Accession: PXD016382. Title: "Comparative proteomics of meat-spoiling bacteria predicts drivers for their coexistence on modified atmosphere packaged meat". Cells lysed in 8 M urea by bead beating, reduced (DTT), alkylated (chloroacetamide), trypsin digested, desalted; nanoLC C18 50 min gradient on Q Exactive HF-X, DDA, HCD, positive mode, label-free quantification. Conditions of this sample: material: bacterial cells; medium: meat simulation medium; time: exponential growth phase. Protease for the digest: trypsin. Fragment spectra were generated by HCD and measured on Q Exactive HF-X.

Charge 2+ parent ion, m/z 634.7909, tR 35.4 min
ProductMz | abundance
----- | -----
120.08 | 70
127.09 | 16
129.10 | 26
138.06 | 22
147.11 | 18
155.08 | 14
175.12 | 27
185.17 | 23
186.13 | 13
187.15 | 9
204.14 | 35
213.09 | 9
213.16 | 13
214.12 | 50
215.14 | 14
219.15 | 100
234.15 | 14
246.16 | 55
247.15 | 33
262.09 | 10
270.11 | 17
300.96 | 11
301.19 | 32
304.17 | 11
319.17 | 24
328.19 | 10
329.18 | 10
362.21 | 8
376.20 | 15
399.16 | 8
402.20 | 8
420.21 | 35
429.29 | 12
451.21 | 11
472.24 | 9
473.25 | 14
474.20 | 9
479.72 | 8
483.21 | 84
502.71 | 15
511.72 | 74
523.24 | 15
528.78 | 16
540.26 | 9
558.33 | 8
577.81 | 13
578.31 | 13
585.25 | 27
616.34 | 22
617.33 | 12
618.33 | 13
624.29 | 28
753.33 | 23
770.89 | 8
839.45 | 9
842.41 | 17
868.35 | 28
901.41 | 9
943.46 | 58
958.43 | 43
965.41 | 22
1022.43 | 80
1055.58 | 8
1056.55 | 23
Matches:
- VFGPDETM(ox)SNR: almost certain
Calculated monoisotopic mass: 1267.5503 Da | Error: +13.3 ppm | Explained intensity: 53% | Bonds covered: 9 of 10 | Neutral mass: 1267.567 Da | Order taken from the database: S9-N10
Matched peaks:
120.08,immonium F
127.09,internal-GP-CO
155.08,internal-GP
175.12,y1
213.09,internal-PD
219.15,a2
247.15,b2
270.11,internal-GPD
304.17,b3
376.20,y3
451.21,y8-CH4SO²⁺
474.20,y8-H2O²⁺
479.72,y9-CH4SO²⁺
483.21,y8²⁺
502.71,y9-H2O²⁺
511.72,y9²⁺
523.24,y4
585.25,y10²⁺
624.29,y5
753.33,y6
868.35,y7
901.41,y8-CH4SO
958.43,y9-CH4SO
965.41,y8
1022.43,y9